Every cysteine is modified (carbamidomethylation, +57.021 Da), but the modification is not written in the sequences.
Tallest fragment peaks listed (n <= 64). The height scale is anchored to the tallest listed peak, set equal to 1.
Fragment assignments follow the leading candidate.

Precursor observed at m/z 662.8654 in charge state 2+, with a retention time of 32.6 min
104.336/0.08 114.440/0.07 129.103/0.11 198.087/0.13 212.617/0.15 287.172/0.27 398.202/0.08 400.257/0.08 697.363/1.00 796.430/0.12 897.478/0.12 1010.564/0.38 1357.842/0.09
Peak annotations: 697.36 is y7, 796.43 is y8, 897.48 is y9, 1010.56 is y10, 129.10 is y1-H2O, 198.09 is b3-H2O
Proposed sequence: GTGVLTVPGSHTAK
P(correct): 90%
PTMs: none; Theoretical neutral mass: 1323.7147 Da; Precursor error: +1.2 ppm; Share of listed intensity explained: 69%; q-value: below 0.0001; Order not fixed by the main ion series: G1-V4, P8-K14

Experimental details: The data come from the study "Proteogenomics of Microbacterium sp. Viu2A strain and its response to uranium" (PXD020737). This sample is of Microbacterium sp. origin. Experimental condition: strain: Viu2A. Proteins were subjected to digestion with trypsin. Acquisition was done on Q Exactive HF.